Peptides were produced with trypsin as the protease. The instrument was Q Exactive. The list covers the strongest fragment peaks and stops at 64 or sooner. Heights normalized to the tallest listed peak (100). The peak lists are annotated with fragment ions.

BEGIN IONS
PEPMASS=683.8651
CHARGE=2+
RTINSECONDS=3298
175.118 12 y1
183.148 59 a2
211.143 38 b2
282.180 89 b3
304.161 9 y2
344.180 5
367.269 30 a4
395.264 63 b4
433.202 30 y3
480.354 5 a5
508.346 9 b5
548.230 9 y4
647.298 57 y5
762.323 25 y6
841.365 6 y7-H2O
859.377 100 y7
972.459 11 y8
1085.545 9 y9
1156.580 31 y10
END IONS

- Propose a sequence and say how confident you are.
  PIAILPDVDEQ(deam)R (confidence 99%)

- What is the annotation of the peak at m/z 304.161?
  You are looking at y2 at m/z 304.161, which corresponds to the last 2 residues (QR), charge 1+.

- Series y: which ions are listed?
  y1, y2, y3, y4, y5, y6, y7, y8, y9 and y10.